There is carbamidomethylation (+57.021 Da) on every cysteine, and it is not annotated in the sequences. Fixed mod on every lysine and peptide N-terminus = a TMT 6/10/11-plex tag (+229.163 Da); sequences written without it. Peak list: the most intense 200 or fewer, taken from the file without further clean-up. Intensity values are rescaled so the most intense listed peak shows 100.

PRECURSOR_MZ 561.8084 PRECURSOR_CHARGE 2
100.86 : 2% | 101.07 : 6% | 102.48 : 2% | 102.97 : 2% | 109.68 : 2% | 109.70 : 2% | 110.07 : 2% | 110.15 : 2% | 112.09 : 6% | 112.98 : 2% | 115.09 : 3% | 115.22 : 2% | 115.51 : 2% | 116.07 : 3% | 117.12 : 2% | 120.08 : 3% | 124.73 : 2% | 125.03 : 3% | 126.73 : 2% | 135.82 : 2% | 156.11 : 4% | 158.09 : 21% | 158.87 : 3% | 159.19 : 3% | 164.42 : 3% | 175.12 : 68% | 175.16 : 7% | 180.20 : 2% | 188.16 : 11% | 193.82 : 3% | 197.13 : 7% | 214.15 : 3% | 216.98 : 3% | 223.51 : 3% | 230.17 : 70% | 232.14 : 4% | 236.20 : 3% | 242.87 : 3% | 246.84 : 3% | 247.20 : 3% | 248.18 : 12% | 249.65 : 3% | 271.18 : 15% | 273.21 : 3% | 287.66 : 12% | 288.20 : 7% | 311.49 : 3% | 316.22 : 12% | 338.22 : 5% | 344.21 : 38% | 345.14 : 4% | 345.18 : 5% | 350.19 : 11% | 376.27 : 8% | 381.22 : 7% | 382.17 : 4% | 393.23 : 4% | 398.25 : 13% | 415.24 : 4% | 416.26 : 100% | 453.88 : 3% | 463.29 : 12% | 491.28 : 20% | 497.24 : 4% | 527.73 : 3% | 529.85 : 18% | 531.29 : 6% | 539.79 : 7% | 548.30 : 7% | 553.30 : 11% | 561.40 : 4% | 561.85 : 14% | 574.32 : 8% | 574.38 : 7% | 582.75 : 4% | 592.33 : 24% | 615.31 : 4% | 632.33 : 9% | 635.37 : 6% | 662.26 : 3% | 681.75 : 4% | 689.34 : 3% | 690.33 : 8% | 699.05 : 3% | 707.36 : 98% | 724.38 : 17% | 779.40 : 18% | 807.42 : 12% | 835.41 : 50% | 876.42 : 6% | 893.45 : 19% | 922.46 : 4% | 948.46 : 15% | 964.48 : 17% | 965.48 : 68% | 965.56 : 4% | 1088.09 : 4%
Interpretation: NFTDQLR - 99%
PTMs: only the fixed ones
Elemental formula: C46[13C]4H80N13[15N]O15
Monoisotopic mass: 1121.6032 Da
Matched intensity: 60%
Cleavages seen: 6 of 6
Protein's organism: Mus musculus
Residues whose order the peaks leave open: none
Annotated peaks:
ion	m/z
immonium Q	101.07
immonium R-17	112.09
immonium F	120.08
y1-17	158.09
y1	175.12
cleaved tag	230.17
y2-17	271.18
y2	288.20
a1	316.22
b1	344.21
TDQ internal	345.14
y3-18	398.25
y3	416.26
a2	463.29
b2	491.28
y4	531.29
precursor-17^2	553.30
b3-18	574.32
b3	592.33
y5-17	615.31
y5	632.33
b4-18	689.34
b4-17	690.33
b4	707.36
y6	779.40
a5	807.42
b5	835.41

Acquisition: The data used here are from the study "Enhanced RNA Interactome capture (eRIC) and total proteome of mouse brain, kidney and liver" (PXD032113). Source species: Mus musculus. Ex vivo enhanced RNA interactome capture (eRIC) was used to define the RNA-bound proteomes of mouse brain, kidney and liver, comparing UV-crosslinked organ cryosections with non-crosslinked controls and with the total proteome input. Sample details: strain: C57BL/6J; genotype: wild type. Protein cleavage by trypsin. Run on Orbitrap Fusion Lumos.